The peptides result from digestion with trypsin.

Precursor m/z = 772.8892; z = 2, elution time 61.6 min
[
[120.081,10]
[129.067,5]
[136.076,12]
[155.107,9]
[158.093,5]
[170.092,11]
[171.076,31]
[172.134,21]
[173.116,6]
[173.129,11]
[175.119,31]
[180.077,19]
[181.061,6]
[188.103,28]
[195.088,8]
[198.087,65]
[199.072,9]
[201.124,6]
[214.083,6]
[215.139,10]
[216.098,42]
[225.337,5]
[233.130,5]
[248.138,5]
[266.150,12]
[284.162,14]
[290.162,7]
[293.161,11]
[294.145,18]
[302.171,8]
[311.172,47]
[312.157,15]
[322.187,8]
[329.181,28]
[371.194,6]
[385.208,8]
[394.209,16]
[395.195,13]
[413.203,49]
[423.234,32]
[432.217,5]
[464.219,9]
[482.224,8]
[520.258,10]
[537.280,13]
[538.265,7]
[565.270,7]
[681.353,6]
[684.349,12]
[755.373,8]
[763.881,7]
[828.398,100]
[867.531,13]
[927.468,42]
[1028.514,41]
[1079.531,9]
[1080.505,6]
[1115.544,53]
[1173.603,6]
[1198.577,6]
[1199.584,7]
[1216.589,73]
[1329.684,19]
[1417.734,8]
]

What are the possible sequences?
QSITSTVGSFNTFR, 99%

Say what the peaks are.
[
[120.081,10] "imm. F"
[129.067,5] "unassigned"
[136.076,12] "unassigned"
[155.107,9] "unassigned"
[158.093,5] "y1-NH3"
[170.092,11] "unassigned"
[171.076,31] "unassigned"
[172.134,21] "unassigned"
[173.116,6] "unassigned"
[173.129,11] "int. SI-CO"
[175.119,31] "y1"
[180.077,19] "unassigned"
[181.061,6] "unassigned"
[188.103,28] "a2"
[195.088,8] "unassigned"
[198.087,65] "b2-H2O"
[199.072,9] "b2-NH3"
[201.124,6] "int. SI"
[214.083,6] "unassigned"
[215.139,10] "int. IT"
[216.098,42] "b2"
[225.337,5] "unassigned"
[233.130,5] "unassigned"
[248.138,5] "unassigned"
[266.150,12] "unassigned"
[284.162,14] "int. SIT-H2O"
[290.162,7] "unassigned"
[293.161,11] "unassigned"
[294.145,18] "unassigned"
[302.171,8] "int. SIT"
[311.172,47] "b3-H2O"
[312.157,15] "b3-NH3"
[322.187,8] "y2"
[329.181,28] "b3"
[371.194,6] "unassigned"
[385.208,8] "unassigned"
[394.209,16] "unassigned"
[395.195,13] "unassigned"
[413.203,49] "b4-NH3"
[423.234,32] "y3"
[432.217,5] "unassigned"
[464.219,9] "unassigned"
[482.224,8] "unassigned"
[520.258,10] "y4-NH3"
[537.280,13] "y4"
[538.265,7] "unassigned"
[565.270,7] "unassigned"
[681.353,6] "unassigned"
[684.349,12] "y5"
[755.373,8] "unassigned"
[763.881,7] "precursor-H2O++"
[828.398,100] "y7"
[867.531,13] "unassigned"
[927.468,42] "y8"
[1028.514,41] "y9"
[1079.531,9] "unassigned"
[1080.505,6] "unassigned"
[1115.544,53] "y10"
[1173.603,6] "unassigned"
[1198.577,6] "y11-H2O"
[1199.584,7] "y11-H2O M+1"
[1216.589,73] "y11"
[1329.684,19] "y12"
[1417.734,8] "unassigned"
]